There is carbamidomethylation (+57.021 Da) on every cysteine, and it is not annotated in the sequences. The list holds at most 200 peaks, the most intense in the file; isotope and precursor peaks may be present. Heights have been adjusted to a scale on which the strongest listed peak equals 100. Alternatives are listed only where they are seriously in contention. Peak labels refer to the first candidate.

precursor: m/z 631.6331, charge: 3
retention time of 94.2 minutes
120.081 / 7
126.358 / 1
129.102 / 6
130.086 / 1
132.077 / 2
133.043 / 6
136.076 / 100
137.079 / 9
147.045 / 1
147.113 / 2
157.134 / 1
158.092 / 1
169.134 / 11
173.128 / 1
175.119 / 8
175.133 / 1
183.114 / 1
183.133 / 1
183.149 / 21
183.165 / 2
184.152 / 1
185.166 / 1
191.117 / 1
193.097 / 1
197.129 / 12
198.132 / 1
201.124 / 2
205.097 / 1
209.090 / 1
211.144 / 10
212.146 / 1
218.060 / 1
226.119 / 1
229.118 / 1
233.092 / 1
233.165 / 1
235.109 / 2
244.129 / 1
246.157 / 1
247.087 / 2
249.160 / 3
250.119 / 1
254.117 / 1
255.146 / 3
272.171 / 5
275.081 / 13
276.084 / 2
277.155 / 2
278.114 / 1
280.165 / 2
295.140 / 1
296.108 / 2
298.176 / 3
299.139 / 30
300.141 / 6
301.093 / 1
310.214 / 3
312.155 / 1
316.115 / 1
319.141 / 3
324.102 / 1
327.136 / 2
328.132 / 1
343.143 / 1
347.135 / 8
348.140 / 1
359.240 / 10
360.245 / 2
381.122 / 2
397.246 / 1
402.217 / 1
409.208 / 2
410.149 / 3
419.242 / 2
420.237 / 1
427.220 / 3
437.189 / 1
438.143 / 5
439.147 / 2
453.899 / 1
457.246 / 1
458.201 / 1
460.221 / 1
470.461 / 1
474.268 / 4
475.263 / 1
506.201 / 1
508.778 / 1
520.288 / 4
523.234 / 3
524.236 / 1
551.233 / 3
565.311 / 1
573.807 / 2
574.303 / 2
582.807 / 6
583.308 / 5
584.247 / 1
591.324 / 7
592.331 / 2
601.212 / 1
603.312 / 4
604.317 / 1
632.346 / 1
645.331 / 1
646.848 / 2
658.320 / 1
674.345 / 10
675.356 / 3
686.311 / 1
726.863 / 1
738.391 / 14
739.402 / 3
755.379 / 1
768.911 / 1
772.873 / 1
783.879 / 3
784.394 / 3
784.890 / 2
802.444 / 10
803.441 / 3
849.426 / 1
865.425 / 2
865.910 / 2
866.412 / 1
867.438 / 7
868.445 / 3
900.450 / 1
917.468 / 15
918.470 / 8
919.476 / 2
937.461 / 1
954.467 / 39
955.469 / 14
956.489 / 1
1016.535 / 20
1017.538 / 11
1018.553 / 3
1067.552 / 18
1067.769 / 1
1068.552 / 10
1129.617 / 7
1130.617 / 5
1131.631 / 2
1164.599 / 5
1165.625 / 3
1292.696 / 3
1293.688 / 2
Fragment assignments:
ion	m/z
Imm-C(cam)	133.04
Imm-Y	136.08
Imm-Y+i	137.08
y1-NH3	158.09
y1	175.12
int(DL-CO)	201.12
int(GC)	218.06
int(DL)	229.12
int(DK)	244.13
y2	246.16
int(YI-CO)	249.16
int(GGC)	275.08
int(GGC)+i	276.08
int(YI)	277.16
int(YGG)	278.11
int(CY-CO)	296.11
a2	299.14
a2+i	300.14
int(AED)	316.12
int(CY)	324.10
b2	327.14
y3	359.24
y3+i	360.25
int(GCY)	381.12
int(CYI)	437.19
int(YGGC)	438.14
int(YGGC)+i	439.15
y4-NH3	457.25
y4	474.27
y9^2	508.78
y10^2	565.31
b5	601.21
y5	603.31
y5+i	604.32
y11^2	646.85
y6	674.35
y12^2	726.86
y13^2	755.38
y14^2	783.88
y7	802.44
y7+i	803.44
y15^2	865.43
y8-NH3	900.45
y8	917.47
y8+i	918.47
y8+2i	919.48
y9	1016.54
y9+i	1017.54
y10	1129.62
y10+i	1130.62
y11	1292.70
y11+i	1293.69
Interpretation: YYGGCYIVDKAEDLAR
Estimated confidence: 0.99
Mods: only the fixed ones; Precursor error: +0.0 ppm; Explained intensity: 51%; Backbone bonds with an ion: 15 of 15; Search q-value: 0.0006; Order not shown by the fragments: none

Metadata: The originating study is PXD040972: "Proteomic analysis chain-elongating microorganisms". Sample details: organism: Clostridium kluyveri-dominated enrichment culture; material: cell pellet; medium: mineral medium. The proteins were cleaved with trypsin. Spectra were acquired by HCD fragmentation; the instrument was Q Exactive.